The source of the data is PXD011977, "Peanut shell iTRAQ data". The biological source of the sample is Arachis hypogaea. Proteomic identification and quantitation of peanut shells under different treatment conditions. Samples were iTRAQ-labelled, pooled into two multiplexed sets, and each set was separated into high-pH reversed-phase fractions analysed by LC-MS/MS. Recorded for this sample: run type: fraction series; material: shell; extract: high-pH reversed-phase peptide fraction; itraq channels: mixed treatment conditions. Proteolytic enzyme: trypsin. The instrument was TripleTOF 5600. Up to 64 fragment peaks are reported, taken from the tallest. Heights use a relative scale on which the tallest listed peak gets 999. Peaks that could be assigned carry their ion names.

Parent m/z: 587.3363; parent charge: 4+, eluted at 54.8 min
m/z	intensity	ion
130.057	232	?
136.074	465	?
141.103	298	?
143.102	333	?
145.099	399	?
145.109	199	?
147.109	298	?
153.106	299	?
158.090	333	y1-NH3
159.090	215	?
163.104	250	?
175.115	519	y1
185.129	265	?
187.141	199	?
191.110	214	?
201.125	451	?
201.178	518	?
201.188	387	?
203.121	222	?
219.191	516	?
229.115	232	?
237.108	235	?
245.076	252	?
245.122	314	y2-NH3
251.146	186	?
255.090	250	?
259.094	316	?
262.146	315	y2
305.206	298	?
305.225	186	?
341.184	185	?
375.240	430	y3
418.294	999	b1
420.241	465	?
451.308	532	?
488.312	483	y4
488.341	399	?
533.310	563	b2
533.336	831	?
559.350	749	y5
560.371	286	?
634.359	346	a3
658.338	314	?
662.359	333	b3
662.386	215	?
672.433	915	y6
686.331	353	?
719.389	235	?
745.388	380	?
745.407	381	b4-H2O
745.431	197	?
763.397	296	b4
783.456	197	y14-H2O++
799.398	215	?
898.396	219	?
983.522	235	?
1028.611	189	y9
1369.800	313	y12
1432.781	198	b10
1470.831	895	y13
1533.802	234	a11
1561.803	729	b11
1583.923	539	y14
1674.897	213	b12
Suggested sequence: [iTRAQ8plex]-LDETLTANRNEILALLSR, almost certain, 99%
Precursor error: -2.6 ppm
Share of listed intensity explained: 45%
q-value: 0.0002
Observed mass: 2345.316 Da